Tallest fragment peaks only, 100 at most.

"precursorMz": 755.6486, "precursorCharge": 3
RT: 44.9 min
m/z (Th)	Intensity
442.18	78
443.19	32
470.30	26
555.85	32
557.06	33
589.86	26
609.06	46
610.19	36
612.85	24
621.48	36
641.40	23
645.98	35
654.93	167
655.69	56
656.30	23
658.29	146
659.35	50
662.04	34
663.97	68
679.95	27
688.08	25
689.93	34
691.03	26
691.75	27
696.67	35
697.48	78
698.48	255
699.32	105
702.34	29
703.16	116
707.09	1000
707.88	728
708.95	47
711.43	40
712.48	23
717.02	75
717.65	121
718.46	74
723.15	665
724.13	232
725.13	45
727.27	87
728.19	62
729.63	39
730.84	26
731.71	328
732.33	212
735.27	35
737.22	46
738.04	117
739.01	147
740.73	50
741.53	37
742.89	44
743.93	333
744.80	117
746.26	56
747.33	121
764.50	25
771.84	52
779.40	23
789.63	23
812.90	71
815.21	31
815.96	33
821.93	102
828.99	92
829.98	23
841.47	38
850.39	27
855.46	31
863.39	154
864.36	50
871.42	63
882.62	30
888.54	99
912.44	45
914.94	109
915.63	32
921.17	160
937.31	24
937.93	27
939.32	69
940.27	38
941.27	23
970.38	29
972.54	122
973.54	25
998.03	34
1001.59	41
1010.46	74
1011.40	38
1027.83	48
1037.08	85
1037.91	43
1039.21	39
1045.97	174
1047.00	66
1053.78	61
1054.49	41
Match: RASYDSVEDSSESENS[Phospho]PVAR - secure
Theoretical neutral mass: 2263.9230 Da
Share of listed intensity explained: 35%
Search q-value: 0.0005
Protein: Protein piccolo (Pclo, Q9QYX7)
Taxon: Mus musculus
Stretches of unproven order: R1-V7, E8-E12, E14-N15, P17-R20
Fragment matches: {"y4": 442.18, "y4 isotope": 443.19, "b12-H2O^2": 654.93, "b13-H2O^2": 698.48, "b13^2": 707.09, "parent-H3PO4^3": 723.15, "y13^2": 743.93, "b7": 779.40, "b15^2": 828.99, "y8-H3PO4": 841.47, "b16-H3PO4^2": 863.39, "y8": 939.32, "y8 isotope": 940.27, "b19-H2O^2": 1037.08, "b19^2 or y19-H2O^2": 1045.97}

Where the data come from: The analysed material came from Mus musculus. Recorded for this sample: material: hippocampus; time: 9 months of age; extract: TiO2-enriched phosphopeptides. Digestion protease: trypsin. These are CID spectra acquired on LTQ Orbitrap Elite. Expect fragment mass errors of up to 0.5 m/z.